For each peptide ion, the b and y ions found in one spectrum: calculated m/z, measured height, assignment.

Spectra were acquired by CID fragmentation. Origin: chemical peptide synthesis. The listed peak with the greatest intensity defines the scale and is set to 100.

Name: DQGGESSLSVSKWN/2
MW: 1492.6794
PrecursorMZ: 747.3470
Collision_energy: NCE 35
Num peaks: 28
244.093 7 b2
319.140 25 y2
358.136 1 b4
447.235 14 y3
487.178 5 b5
534.267 100 y4
568.783 7 y10 2+
574.210 11 b6
588.281 5 b12 2+
597.293 5 y11 2+
625.804 17 y12 2+
633.336 24 y5
661.242 2 b7
681.320 61 b13 2+
689.833 29 y13 2+
720.367 89 y6
774.326 24 b8
833.452 18 y7
861.358 16 b9
920.484 20 y8
960.427 37 b10
1007.516 19 y9
1047.459 17 b11
1136.558 5 y10
1175.554 70 b12
1193.580 8 y11
1250.601 27 y12
1361.633 17 b13

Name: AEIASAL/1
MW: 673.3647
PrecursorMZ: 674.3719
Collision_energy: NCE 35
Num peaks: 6
314.171 8 b3
361.208 5 y4
385.208 15 b4
472.240 22 b5
474.292 13 y5
543.277 100 b6

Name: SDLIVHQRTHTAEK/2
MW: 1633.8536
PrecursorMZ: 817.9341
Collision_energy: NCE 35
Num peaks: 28
276.155 4 y2
316.150 12 b3
347.193 4 y3
429.234 13 b4
448.240 9 y4
528.303 6 b5
554.286 19 y9 2+
585.299 6 y5
603.821 6 y10 2+
660.363 7 y11 2+
665.362 9 b6
680.360 10 b12 2+
686.347 15 y6
716.905 100 y12 2+
744.881 79 b13 2+
774.418 24 y13 2+
793.420 27 b7
842.448 17 y7
949.521 12 b8
970.506 17 y8
1050.569 5 b9
1107.565 37 y9
1187.628 18 b10
1206.634 9 y10
1288.676 6 b11
1319.718 1 y11
1359.713 2 b12
1488.755 3 b13

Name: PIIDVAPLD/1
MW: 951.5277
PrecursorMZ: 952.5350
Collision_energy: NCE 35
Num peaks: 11
324.228 1 b3
344.182 8 y3
415.219 7 y4
439.255 10 b4
538.324 19 b5
609.361 100 b6
629.314 3 y6
706.413 8 b7
742.398 2 y7
819.497 32 b8
855.482 3 y8

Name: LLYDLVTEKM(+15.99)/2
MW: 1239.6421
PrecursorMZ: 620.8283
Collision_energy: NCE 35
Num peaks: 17
227.175 29 b2
294.148 16 y2
312.157 2 y5 2+
390.239 7 b3
423.191 17 y3
505.266 24 b4
507.744 42 y8 2+
524.238 93 y4
564.286 5 y9 2+
717.418 54 b6
736.391 25 y6
818.466 9 b7
851.418 37 y7
947.508 29 b8
1014.481 100 y8
1075.603 50 b9
1127.565 3 y9

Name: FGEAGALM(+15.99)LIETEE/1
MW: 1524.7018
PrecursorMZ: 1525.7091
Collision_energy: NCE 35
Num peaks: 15
533.235 2 b6
620.277 2 y5
646.320 7 b7
733.361 5 y6
793.355 16 b8
880.397 11 y7
906.439 48 b9
993.481 8 y8
1019.523 100 b10
1121.539 8 y10
1148.566 75 b11
1192.577 11 y11
1249.613 46 b12
1321.619 4 y12
1378.641 80 y13

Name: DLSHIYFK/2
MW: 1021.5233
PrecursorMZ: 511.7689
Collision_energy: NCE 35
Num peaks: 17
147.113 3 y1
229.118 14 b2
294.181 19 y2
316.150 6 b3
354.197 19 y5 2+
397.713 85 y6 2+
438.716 1 b7 2+
453.209 12 b4
454.255 93 y7 2+
457.245 41 y3
566.293 30 b5
570.329 38 y4
707.388 42 y5
729.357 29 b6
794.420 100 y6
876.425 42 b7
907.504 2 y7

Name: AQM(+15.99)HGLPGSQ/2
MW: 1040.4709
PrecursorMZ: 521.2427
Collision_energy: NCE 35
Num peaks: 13
234.108 2 y2
291.130 2 y3
388.183 98 y4
448.208 4 b9 2+
484.197 2 b4
501.267 1 y5
541.219 1 b5
654.303 100 b6
695.347 2 y7
751.356 3 b7
808.377 3 b8
842.383 2 y8
895.409 10 b9

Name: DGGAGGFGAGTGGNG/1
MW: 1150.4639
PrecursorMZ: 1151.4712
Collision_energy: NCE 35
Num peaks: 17
462.194 15 y6
533.231 14 y7
562.226 3 b7
590.253 76 y8
619.247 2 b8
690.284 53 b9
737.321 35 y9
747.306 16 b10
794.343 42 y10
848.353 62 b11
851.364 100 y11
905.375 24 b12
922.401 24 y12
962.396 35 b13
979.423 47 y13
1036.444 22 y14
1076.439 98 b14

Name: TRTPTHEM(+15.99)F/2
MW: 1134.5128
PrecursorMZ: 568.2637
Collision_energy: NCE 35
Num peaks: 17
166.086 1 y1
258.156 5 b2
313.122 11 y2
347.685 6 b6 2+
359.204 8 b3
412.206 52 b7 2+
439.689 3 y7 2+
442.164 7 y3
485.724 100 b8 2+
517.740 2 y8 2+
557.304 16 b5
579.223 11 y4
680.271 3 y5
694.363 43 b6
777.324 8 y6
823.406 30 b7
878.371 10 y7

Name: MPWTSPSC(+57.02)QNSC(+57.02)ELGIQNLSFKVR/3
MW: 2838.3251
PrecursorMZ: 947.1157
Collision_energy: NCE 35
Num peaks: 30
415.180 6 b3
496.288 1 y8 2+
516.228 3 b4
549.351 2 y4
552.830 1 y9 2+
581.341 3 y10 2+
603.260 5 b5
636.383 6 y5
637.883 5 y11 2+
702.404 1 y12 2+
749.467 3 y6
782.419 2 y13 2+
787.344 1 b7
825.935 4 y14 2+
863.510 6 y7
882.957 7 y15 2+
991.568 11 y8
1027.001 4 y17 2+
1070.517 6 y18 2+
1075.434 2 b9
1104.652 3 y9
1119.044 100 y19 2+
1161.674 10 y10
1162.560 58 y20 2+
1213.084 47 y21 2+
1274.758 3 y11
1276.509 2 b11
1306.123 24 y22 2+
1354.650 7 y23 2+
1565.582 2 b13

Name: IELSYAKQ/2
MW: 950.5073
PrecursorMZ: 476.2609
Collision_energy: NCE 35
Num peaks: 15
147.076 5 y1
243.134 60 b2
275.171 5 y2
346.208 10 y3
355.198 4 y6 2+
356.218 13 b3
419.719 37 y7 2+
443.250 6 b4
509.272 13 y4
596.304 35 y5
606.313 4 b5
677.350 6 b6
709.388 100 y6
805.445 12 b7
838.430 8 y7

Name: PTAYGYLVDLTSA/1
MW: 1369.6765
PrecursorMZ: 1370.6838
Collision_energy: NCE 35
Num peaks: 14
433.208 2 b4
506.246 1 y5
653.293 18 b6
718.398 1 y7
766.377 47 b7
865.445 77 b8
881.461 13 y8
938.483 8 y9
980.472 100 b9
1093.556 86 b10
1101.546 8 y10
1172.583 6 y11
1194.604 90 b11
1281.636 44 b12

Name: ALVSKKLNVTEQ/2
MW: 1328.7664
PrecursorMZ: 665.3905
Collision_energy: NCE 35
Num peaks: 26
276.119 7 y2
284.197 12 b3
370.755 2 b7 2+
371.229 12 b4
377.167 19 y3
476.235 12 y4
477.311 8 b9 2+
480.280 3 y8 2+
499.324 7 b5
523.796 28 y9 2+
527.835 6 b10 2+
573.330 76 y10 2+
590.278 17 y5
592.356 100 b11 2+
627.419 17 b6
629.872 12 y11 2+
703.362 5 y6
740.503 37 b7
831.457 34 y7
854.546 19 b8
953.614 64 b9
959.552 14 y8
1046.584 37 y9
1054.662 27 b10
1145.652 17 y10
1183.704 27 b11